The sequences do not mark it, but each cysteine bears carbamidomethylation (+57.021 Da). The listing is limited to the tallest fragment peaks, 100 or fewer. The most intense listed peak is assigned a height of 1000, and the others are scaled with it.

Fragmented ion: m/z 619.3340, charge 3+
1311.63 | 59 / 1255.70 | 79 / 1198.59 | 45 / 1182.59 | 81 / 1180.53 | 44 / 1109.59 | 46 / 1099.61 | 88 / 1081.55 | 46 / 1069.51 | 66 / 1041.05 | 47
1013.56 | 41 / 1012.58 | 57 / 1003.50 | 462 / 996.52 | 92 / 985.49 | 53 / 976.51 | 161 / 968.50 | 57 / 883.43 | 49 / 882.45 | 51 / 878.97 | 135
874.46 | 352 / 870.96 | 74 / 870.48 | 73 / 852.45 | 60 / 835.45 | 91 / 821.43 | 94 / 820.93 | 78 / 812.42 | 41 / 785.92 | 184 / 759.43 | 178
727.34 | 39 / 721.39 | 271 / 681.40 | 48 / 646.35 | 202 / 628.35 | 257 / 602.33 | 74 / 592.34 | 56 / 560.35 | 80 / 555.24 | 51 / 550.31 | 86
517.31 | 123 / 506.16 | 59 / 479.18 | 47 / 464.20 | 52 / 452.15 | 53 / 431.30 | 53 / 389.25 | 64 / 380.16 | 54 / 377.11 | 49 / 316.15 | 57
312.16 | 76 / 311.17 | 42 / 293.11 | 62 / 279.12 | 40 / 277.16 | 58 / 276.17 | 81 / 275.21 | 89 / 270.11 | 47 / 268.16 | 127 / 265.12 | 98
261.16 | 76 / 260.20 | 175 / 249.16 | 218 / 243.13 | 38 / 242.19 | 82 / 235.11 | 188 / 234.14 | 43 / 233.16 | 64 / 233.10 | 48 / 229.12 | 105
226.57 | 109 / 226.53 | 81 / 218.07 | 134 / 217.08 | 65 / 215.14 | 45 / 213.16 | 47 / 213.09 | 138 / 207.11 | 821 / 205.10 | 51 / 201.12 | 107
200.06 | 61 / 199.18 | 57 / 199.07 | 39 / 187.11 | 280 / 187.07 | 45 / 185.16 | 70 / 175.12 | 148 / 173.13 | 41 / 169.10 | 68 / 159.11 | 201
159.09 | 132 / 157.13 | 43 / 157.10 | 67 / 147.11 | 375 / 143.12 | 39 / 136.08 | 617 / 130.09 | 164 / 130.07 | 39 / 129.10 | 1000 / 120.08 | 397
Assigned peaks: 147.11 = y1 +K; 260.20 = y2 +I; 1012.58 = y9; 1099.61 = y10 +S; 550.31 = y10^2+; 1255.70 = y12 +GV; 628.35 = y12^2+; 721.39 = y13^2+ +W; 785.92 = y14^2+ +E; 835.45 = y15^2+ +V; 878.97 = y16^2+ +S; 187.11 = b2 +VS; 129.10 = y1-H2O; 130.09 = y1-NH3; 242.19 = y2-H2O; 169.10 = b2-H2O; 268.16 = b3-H2O; 159.11 = a2; 316.15 = internal SVE; 159.09 = immonium W
Assignment: VSVEWGVSPDRAEAIIK
How sure: 99%
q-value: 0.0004; Organism: Fervidobacterium pennivorans
Apparently also in the isolation window: SFEDLEQLTR, 2+, precursor 619.31. Ions: 175.12 = y1; 276.17 = y2; 389.25 = y3; 479.18 = b4; 517.31 = y4; 646.35 = y5; 759.43 = y6; 874.46 = y7; 1003.50 = y8

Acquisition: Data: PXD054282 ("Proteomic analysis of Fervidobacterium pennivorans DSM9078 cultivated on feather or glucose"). The sample is from Fervidobacterium pennivorans DSM 9078. Sample details: strain: DSM 9078; genome: CP003260. The digest was prepared with trypsin. MS/MS acquired on Orbitrap Exploris 480.